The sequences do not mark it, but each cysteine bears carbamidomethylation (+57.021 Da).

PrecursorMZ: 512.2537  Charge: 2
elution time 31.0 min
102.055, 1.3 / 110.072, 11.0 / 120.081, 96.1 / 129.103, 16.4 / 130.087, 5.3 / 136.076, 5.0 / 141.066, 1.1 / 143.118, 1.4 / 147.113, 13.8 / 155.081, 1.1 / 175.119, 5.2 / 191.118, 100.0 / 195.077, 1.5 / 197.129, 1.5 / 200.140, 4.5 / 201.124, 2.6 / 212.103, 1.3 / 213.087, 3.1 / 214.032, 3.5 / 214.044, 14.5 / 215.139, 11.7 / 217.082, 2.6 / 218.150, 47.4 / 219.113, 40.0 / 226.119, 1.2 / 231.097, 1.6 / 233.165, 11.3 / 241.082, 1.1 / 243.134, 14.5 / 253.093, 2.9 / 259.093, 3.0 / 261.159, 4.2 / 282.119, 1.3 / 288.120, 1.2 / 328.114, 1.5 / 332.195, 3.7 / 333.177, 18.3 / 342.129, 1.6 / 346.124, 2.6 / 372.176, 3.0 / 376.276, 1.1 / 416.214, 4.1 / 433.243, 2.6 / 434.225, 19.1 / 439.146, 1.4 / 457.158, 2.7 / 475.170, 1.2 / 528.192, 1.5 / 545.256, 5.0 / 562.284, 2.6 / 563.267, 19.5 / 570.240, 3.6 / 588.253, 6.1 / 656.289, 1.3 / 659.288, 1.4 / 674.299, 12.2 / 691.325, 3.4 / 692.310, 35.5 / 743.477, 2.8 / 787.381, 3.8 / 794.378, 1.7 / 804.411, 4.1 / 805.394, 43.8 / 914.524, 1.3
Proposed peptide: AFLEETN(deam)AK
Assignment confidence: 99%
Formula: C45H70N10O17
Calculated mass: 1022.4920 Da
Intensity explained: 86%
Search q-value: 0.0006
Protein match: Dedicator of cytokinesis protein 10 (DOCK10, Q96BY6)
Residues: 2079-2087
Protein's organism: Homo sapiens
Neutral mass: 1022.493 Da
Residues the ladder does not order: A1-F2
Identified fragments: 102.055 [immonium E] | 120.081 [immonium F] | 129.103 [y1-H2O] | 130.087 [y1-NH3] | 147.113 [y1] | 191.118 [a2] | 200.140 [y2-H2O] | 201.124 [y2-NH3] | 213.087 [int. ET-H2O] | 215.139 [int. LE-CO] | 217.082 [int. TN(deam)] | 218.150 [y2] | 219.113 [b2] | 231.097 [int. ET] | 233.165 [int. FL-CO] | 241.082 [int. EE-H2O] | 243.134 [int. LE] | 259.093 [int. EE] | 261.159 [int. FL] | 288.120 [int. TN(deam)A] | 328.114 [int. ETN(deam)-H2O] | 332.195 [b3] | 333.177 [y3] | 346.124 [int. ETN(deam)] | 372.176 [int. LEE] | 416.214 [y4-H2O] | 434.225 [y4] | 475.170 [int. EETN(deam)] | 545.256 [y5-H2O] | 563.267 [y5] | 674.299 [y6-H2O] | 691.325 [b6] | 692.310 [y6] | 787.381 [y7-H2O] | 805.394 [y7]

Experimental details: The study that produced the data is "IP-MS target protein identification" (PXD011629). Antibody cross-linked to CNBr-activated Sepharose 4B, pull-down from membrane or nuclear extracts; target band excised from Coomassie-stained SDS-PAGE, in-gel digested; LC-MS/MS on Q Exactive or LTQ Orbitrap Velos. The sample: material: SDS-PAGE gel band of immunoprecipitate; treatment: immunoprecipitation with monoclonal antibody; extract: antibody pull-down, in-gel digest. Protease used: trypsin. Tandem mass spectra were obtained by HCD.